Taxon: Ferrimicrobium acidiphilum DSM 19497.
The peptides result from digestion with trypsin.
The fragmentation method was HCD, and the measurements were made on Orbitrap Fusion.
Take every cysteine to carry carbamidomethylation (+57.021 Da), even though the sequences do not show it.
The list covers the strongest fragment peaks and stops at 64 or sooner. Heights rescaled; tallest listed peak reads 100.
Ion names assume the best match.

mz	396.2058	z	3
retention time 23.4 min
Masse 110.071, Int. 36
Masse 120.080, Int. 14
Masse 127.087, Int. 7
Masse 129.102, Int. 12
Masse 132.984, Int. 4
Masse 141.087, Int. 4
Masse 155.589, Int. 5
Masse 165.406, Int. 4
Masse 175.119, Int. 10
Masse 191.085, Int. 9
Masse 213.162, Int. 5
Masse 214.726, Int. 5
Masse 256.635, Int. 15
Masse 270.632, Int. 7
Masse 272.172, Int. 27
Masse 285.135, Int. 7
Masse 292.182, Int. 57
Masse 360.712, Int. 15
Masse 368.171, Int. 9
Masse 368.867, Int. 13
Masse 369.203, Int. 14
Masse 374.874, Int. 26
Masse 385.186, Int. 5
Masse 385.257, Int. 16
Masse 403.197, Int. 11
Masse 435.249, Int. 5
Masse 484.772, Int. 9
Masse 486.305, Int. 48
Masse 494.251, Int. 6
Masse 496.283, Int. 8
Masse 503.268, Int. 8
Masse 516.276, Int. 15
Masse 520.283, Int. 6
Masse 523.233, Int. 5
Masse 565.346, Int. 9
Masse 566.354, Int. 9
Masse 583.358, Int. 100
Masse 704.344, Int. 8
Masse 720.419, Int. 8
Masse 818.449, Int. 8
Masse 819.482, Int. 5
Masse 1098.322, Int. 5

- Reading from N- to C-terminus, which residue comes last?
  R, that is, arginine.

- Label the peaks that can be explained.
  175.119 (y1) | 272.172 (y2) | 385.257 (y3) | 486.305 (y4) | 583.358 (y5) | 292.182 (y5^2) | 720.419 (y6) | 360.712 (y6^2) | 484.772 (y8^2) | 565.346 (y5-H2O) | 403.197 (b4-CH4SO) | 191.085 (a2) | 374.874 (p-CH4SO^3) | 285.135 (int(FH)) | 110.071 (immonium H) | 120.080 (immonium F)

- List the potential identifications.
  M(+15.99)ATFHPTLPR
ID confidence: almost certain, 99%

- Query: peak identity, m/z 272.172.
  For m/z 272.172, the assignment is y2: the last 2 residues (PR), charge 1+.

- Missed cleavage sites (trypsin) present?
  No site was missed.